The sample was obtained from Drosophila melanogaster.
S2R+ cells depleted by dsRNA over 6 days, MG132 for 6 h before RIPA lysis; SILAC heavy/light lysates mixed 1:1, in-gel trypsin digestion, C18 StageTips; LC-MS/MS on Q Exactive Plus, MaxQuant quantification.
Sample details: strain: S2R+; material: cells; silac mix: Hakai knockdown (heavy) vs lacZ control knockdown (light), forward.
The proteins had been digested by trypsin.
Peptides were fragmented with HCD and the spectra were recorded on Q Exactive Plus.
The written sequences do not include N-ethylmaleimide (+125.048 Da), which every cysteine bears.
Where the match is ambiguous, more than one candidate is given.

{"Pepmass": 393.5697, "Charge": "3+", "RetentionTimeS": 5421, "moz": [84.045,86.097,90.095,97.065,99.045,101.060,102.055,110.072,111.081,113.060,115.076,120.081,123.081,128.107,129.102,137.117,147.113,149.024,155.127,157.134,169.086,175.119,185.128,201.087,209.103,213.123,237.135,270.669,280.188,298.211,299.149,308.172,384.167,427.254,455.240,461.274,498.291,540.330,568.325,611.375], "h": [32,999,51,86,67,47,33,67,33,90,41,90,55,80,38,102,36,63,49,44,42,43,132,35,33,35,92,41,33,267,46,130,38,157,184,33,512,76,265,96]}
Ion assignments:
84.045,imm(E-H2O)
86.097,imm(L/I)
102.055,imm(E)
110.072,imm(H)
120.081,imm(F)
185.128,y_1
201.087,int(AE)
209.103,int(HA)
237.135,b_2
298.211,y_2
308.172,b_3
427.254,y_3
455.240,b_4
498.291,y_4
540.330,a_5
568.325,b_5
611.375,y_5
Candidate peptides:
- VHAFIIAELR(+10.01) | 99%
Monoisotopic mass: 1177.6847 Da | Explained intensity: 73% | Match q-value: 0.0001 | Protein: AT21416p (Past1, Q8T8W3) | Position in protein: 309-318 | Measured neutral mass: 1177.687 Da | Stretches of unproven order: V1-H2